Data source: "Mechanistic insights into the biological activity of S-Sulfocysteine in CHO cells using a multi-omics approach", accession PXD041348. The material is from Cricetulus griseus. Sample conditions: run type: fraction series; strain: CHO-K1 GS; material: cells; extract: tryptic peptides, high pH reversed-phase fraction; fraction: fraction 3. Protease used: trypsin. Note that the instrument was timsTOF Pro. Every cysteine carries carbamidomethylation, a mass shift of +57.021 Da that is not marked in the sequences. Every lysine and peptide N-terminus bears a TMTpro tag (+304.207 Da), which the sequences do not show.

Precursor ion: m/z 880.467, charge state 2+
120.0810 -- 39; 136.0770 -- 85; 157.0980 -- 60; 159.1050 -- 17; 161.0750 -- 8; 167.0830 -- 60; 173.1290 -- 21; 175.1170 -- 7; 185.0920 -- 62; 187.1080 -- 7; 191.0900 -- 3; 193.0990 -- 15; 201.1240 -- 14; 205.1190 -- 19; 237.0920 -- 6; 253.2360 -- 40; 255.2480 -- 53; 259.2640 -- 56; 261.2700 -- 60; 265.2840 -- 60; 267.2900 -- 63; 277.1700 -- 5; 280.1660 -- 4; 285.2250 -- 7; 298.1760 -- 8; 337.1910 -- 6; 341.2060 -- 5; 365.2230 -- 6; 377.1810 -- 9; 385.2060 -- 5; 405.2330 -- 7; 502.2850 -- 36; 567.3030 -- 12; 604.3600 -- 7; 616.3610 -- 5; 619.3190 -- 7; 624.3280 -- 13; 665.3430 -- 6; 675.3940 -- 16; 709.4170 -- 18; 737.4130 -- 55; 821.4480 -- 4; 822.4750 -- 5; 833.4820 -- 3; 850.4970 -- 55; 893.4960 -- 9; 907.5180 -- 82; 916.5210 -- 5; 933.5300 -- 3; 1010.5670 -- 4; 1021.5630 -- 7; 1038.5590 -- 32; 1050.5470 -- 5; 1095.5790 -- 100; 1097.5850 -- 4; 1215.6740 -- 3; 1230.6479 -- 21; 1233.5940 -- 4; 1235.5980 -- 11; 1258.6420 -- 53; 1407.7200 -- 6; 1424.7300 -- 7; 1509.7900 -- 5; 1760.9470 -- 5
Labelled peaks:
- y2 +SV, 205.1190
- y4 +SI, 405.2330
- y5 +P, 502.2850
- y6 +Y, 665.3430
- b2 +FD, 567.3030
- b3 +G, 624.3280
- b4 +I, 737.4130
- b5 +L, 850.4970
- b6 +G, 907.5180
- b7 +M, 1038.5590
- b8 +G, 1095.5790
- b9 +Y, 1258.6420
- y2-H2O, 187.1080
- a4, 709.4170
- a7, 1010.5670
- a9, 1230.6479
- int PS-CO, 157.0980
- int SI-CO, 173.1290
- int PS, 185.0920
- int SI, 201.1240
- int PSI-H2O, 280.1660
- int PSI, 298.1760
- int PSIS, 385.2060
- Imm-F, 120.0810
- Imm-Y, 136.0770
What it could be:
1. FDGILGMGYPSISV (near certain)
Modifications: only the fixed ones
Chemical formula: C75[13C]7H127N15[15N]2O23S
Calculated mass: 1758.9187 Da
Explained intensity: 57%
Organism: Cricetulus griseus
Peptide ends: one end was not made by the enzyme
Order not fixed by the main ion series: F1-D2, S11-I12, S13-V14